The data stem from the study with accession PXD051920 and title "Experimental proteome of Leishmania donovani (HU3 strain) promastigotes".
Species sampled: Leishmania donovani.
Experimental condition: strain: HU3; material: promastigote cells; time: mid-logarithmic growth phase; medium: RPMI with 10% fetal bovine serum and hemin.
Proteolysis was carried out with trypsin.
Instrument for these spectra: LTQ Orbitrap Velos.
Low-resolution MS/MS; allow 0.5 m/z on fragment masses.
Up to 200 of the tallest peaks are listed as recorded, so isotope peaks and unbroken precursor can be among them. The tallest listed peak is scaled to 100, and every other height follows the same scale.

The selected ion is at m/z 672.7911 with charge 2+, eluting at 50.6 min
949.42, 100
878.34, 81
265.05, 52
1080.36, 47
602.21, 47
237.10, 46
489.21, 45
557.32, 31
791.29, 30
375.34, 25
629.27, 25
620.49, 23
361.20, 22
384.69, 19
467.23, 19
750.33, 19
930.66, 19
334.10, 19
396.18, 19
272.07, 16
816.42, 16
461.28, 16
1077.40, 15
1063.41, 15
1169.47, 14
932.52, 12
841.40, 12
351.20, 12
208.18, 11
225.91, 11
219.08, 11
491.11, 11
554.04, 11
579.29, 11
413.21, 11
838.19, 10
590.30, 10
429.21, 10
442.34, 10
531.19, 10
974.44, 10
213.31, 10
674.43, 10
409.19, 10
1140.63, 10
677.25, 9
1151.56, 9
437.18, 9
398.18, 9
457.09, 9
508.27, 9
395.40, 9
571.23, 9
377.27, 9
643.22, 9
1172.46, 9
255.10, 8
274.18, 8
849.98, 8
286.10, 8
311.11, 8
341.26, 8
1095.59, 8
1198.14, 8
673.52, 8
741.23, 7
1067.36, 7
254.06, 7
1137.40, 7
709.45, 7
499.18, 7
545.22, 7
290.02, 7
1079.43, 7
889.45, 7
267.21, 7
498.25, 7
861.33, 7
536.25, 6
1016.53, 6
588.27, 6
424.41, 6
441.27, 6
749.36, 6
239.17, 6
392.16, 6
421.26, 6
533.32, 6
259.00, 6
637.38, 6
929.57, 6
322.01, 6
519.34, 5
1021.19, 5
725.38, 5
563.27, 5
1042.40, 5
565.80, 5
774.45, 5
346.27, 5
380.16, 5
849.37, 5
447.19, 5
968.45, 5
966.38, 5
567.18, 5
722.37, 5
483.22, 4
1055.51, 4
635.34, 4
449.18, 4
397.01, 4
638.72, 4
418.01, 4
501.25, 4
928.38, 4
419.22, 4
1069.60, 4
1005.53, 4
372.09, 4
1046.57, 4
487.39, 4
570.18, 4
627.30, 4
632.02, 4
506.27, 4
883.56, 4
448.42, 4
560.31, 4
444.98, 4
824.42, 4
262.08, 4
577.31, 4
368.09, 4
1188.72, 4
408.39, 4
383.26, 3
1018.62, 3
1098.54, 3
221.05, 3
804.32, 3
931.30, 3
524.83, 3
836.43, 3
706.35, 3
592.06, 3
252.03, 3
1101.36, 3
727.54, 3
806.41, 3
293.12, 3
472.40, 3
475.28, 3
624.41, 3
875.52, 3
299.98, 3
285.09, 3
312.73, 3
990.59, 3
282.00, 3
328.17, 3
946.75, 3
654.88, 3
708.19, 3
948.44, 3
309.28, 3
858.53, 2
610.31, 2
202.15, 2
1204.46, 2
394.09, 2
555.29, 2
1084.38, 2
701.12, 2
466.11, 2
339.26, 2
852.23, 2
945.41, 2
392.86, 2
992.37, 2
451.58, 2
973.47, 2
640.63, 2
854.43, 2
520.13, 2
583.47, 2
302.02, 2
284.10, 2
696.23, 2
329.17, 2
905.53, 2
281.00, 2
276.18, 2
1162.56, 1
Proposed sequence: TYMASNGMQADR
Estimated confidence: firm, 99%
Alternatives: none found
Modifications: none
Formula: C53H85N17O20S2
Theoretical neutral mass: 1343.5598 Da
Intensity explained: 31%
Cleavages seen: 9 of 11
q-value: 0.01
Observed mass: 1343.568 Da
Ions assigned:
* 237.10 = a2
* 265.05 = b2
* 361.20 = y3
* 396.18 = b3
* 397.01 = b3 M+1
* 449.18 = b4-H2O
* 467.23 = b4
* 489.21 = y4
* 536.25 = b5-H2O
* 677.25 = y6
* 725.38 = b7
* 791.29 = y7
* 861.33 = y8-NH3
* 878.34 = y8
* 949.42 = y9
* 966.38 = b9-H2O
* 1055.51 = b10
* 1063.41 = y10-NH3
* 1080.36 = y10